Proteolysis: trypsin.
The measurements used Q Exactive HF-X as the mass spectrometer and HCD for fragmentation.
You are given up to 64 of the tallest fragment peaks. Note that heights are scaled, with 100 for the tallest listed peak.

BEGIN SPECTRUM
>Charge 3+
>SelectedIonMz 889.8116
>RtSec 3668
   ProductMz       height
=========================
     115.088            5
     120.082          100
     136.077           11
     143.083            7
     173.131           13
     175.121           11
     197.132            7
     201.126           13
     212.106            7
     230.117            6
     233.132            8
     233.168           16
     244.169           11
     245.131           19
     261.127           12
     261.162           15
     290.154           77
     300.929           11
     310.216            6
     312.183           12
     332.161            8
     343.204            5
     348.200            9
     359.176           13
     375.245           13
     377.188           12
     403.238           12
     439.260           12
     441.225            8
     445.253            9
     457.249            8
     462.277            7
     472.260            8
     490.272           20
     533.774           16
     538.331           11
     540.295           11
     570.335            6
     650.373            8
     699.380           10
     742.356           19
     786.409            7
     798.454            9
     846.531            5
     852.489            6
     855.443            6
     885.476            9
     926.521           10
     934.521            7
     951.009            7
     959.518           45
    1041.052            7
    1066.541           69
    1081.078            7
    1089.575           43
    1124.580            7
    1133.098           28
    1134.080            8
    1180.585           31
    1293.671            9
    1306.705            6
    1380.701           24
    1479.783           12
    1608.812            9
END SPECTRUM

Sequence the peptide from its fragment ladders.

The neutral mass is 2666.413 Da for the 3+ precursor at m/z 889.8116.

The y series goes from the C-terminus, and its starting value is water plus a proton (19.018):
y1 175.121: +156.103 = R
y2 312.183: +137.062 = H
y3 441.225: +129.042 = E
y4 540.295: +99.070 = V
y6 742.356: +202.061 = a gap, perhaps A + M, or C + V, or D + S
y7 855.443: +113.087 = L/I
y9 1066.541: +211.098 = a gap, perhaps N + P
y10 1180.585: +114.044 = N
y11 1293.671: +113.086 = L/I
y12 1380.701: +87.030 = S
y13 1479.783: +99.082 = V
y14 1608.812: +129.029 = E
From the last y ion to the whole peptide (MH+): 1058.61 = a gap (residues unknown)

With a proton (1.007) as the starting point, the b ladder from the N-terminus reads:
b2 143.083: +142.076 = possibly A + A
b3 290.154: +147.071 = F
b4 403.238: +113.084 = L/I
b5 490.272: +87.034 = S

b 490.272 plus y 1608.812 differs from the neutral mass plus two protons by 569.34 = a gap (residues unknown)

Reading, N- to C-terminus: <gap 142.076>FLS<gap 569.34>EVSLN<gap 211.098>L<gap 202.061>VEHR (unresolved stretches are given as masses). L = Leu or Ile.

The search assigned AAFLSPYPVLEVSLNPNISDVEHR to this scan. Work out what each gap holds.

- AA: calculated 142.074, observed 142.076
- PYPVL: calculated 569.321, observed 569.34
- PN: calculated 211.096, observed 211.098
- SD: calculated 202.059, observed 202.061
The peptide's calculated mass is 2666.370 Da.

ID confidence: 99%
Matched peaks: 175.121 (y1 +R) | 312.183 (y2 +H) | 441.225 (y3 +E) | 540.295 (y4 +V) | 742.356 (y6 +SD) | 855.443 (y7 +I) | 1066.541 (y9 +PN) | 533.774 (y9 2+) | 1180.585 (y10 +N) | 1293.671 (y11 +L) | 1380.701 (y12 +S) | 1479.783 (y13 +V) | 1608.812 (y14 +E) | 959.518 (y17 2+ +PVL) | 1041.052 (y18 2+ +Y) | 1089.575 (y19 2+ +P) | 1133.098 (y20 2+ +S) | 143.083 (b2 +AA) | 290.154 (b3 +F) | 403.238 (b4 +L) | 490.272 (b5 +S) | 951.009 (y17-NH3 2+) | 1124.580 (y20-NH3 2+) | 472.260 (b5-H2O) | 115.088 (a2) | 375.245 (a4) | 462.277 (a5) | 173.131 (LS-CO internal) | 197.132 (PV internal) | 201.126 (LS internal) | 212.106 (NP internal) | 233.132 (PY-CO internal) | 233.168 (FL-CO internal) | 261.127 (PY internal) | 261.162 (FL internal) | 310.216 (PVL internal) | 439.260 (PVLE internal) | 445.253 (FLSP internal) | 457.249 (PYPV internal) | 538.331 (PVLEV internal) | 570.335 (PYPVL internal) | 699.380 (PYPVLE internal) | 120.082 (imm F) | 136.077 (imm Y)